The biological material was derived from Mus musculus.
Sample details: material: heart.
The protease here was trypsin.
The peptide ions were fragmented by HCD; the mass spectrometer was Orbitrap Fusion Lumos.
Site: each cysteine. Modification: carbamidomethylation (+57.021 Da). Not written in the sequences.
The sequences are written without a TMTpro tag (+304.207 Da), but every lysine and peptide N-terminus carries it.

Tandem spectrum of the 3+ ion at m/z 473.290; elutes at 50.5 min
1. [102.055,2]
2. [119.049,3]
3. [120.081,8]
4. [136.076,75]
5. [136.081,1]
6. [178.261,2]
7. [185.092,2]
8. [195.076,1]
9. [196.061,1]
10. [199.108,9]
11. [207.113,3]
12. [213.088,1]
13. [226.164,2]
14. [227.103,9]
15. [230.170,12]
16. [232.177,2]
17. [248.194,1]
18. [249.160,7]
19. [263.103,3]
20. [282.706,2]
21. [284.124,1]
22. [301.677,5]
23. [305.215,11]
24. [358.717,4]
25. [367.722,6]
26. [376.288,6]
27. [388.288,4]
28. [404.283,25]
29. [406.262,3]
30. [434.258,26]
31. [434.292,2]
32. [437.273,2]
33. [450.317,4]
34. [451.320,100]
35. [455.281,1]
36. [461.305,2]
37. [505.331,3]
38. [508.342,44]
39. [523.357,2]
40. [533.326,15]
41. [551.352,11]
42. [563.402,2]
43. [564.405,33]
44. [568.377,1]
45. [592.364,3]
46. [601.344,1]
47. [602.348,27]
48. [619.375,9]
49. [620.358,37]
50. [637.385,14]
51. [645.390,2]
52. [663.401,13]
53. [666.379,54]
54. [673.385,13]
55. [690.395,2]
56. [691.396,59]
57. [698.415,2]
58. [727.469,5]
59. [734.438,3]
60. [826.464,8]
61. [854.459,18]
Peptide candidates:
1. EVSAYIK - 98%
Modifications: only the fixed ones | Theoretical neutral mass: 1416.8474 Da | Bonds covered: 6 of 6 | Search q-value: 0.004 | Source protein: Elongation factor 1-alpha 2 (Eef1a2, P62631) | Protein's organism: Mus musculus | Observed mass: 1416.848 Da | Stretches of unproven order: none
Peak assignments:
Imm-E 102.055
Imm-Y 136.076
y1++ 226.164
y2++ 282.706
whole tag 305.215
a1 406.262
b1 434.258
y1-NH3 434.292
y1 451.320
a2 505.331
b2 533.326
y2 564.405
a3 592.364
b3-H2O 602.348
b3 620.358
a4 663.401
b4-H2O 673.385
b4 691.396
y3 727.469
a5 826.464
b5 854.459